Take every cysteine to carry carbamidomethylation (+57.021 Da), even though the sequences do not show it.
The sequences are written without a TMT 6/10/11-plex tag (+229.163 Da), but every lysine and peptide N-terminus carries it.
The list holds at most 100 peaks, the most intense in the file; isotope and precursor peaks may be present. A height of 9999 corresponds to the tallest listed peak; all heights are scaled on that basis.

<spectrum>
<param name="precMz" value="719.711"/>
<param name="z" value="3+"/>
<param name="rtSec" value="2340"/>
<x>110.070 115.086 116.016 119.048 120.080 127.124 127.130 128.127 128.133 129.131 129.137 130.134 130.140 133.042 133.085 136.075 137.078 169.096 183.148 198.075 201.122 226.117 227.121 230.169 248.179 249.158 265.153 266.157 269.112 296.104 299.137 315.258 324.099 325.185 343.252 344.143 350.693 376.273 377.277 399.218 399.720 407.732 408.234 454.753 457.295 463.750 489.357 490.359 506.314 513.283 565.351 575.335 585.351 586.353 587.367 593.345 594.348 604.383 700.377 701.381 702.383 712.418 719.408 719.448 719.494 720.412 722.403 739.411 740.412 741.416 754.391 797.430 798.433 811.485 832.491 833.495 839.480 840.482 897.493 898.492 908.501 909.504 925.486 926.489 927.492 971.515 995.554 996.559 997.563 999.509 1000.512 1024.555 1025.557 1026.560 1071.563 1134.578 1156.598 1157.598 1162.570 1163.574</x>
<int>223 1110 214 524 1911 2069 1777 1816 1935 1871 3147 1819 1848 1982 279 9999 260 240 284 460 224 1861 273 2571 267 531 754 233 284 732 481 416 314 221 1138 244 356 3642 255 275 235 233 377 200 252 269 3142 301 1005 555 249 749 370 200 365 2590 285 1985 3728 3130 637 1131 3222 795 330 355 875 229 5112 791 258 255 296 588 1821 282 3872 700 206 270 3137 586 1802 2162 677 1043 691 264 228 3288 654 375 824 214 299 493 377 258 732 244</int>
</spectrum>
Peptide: LYSFVCYYLDDLK
Confidence in the match: high
Calculated monoisotopic mass: 2156.1270 Da
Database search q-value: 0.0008
Neutral mass: 2156.111 Da
Annotation: imm(F) at 120.080, reporter at 127.124, reporter at 127.130, reporter at 128.127, reporter at 128.133, reporter at 129.131, reporter at 129.137, reporter at 130.134, reporter at 130.140, imm(C(cam)) at 133.042, imm(Y) at 136.075, imm(Y) 13C at 137.078, intact tag at 230.169, internal CY-CO at 296.104, a1 at 315.258, internal CY at 324.099, b1 at 343.252, internal LDD at 344.143, y1 at 376.273, y1 13C at 377.277, y5-NH3^2 at 408.234, y2 at 489.357, y2 13C at 490.359, b2 at 506.314, a3 at 565.351, b3-H2O at 575.335, b3 at 593.345, b3 13C at 594.348, y3 at 604.383, a4 at 712.418, b4-H2O at 722.403, b4 at 740.412, b4 13C at 741.416, a5 at 811.485, y5 at 832.491, y5 13C at 833.495, b5 at 839.480, b5 13C at 840.482, a6 at 971.515, y6 at 995.554, y6 13C at 996.559, y6 13C2 at 997.563, b6 at 999.509, b6 13C at 1000.512, a7 at 1134.578, b7 at 1162.570, b7 13C at 1163.574

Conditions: Digest: trypsin. Ion dissociation was performed by HCD.